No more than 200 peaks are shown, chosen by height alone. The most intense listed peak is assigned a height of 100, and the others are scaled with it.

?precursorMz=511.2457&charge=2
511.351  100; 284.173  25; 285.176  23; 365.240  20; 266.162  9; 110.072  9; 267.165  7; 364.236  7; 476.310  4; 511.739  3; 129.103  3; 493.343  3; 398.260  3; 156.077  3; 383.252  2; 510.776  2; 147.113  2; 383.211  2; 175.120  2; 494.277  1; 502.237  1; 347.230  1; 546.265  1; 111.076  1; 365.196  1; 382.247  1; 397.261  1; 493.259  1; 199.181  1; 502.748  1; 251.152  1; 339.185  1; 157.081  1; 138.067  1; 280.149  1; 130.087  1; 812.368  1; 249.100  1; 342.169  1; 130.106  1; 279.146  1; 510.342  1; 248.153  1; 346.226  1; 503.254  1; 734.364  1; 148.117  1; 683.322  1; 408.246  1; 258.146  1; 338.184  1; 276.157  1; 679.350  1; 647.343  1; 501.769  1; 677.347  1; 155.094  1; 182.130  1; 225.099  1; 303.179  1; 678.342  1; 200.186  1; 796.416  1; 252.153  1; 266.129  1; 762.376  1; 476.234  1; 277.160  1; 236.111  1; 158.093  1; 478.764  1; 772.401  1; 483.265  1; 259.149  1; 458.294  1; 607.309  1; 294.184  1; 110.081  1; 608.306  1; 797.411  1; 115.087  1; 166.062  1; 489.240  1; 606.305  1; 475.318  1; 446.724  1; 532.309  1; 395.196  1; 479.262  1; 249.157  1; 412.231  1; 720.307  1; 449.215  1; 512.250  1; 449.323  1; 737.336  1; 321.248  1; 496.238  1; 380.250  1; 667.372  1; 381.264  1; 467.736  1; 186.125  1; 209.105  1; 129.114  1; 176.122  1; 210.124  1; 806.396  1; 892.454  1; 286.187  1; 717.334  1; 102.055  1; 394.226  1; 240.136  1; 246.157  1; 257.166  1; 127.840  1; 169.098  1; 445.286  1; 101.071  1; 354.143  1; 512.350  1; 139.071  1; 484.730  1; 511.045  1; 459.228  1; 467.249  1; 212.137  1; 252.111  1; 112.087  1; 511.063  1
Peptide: EGTSDGAKEK
Confidence: 90%
Elemental formula: C40H68N12O19
Calculated monoisotopic mass: 1020.4724 Da
Mass error: +4.4 ppm
Share of listed intensity explained: 4%
Bonds covered: 6 of 9
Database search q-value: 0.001
Order not shown by the fragments: G2-T3, G6-K8
Fragment matches:
147.11 y1
276.16 y2
532.31 y5
647.34 y6
734.36 y7
892.45 y9
446.72 y9(2+)
129.10 y1-18
130.09 y1-17
258.15 y2-18
717.33 y7-17
102.06 a1
502.24 precursor-18(2+)
130.11 y1-18 13C
148.12 y1 13C

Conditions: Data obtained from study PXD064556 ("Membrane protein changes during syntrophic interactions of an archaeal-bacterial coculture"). Species listed for the study: Nitratidesulfovibrio vulgaris str. Hildenborough and Methanococcus maripaludis S2. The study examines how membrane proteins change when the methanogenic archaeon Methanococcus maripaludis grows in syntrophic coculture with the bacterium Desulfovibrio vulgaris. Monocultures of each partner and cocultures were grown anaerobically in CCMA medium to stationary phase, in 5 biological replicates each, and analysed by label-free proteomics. Conditions of this sample: material: whole cells; medium: CCMA medium, anaerobic, 37 °C; time: stationary phase. The enzyme used for digestion was trypsin. Fragmentation by HCD; spectra measured on Orbitrap Exploris 480.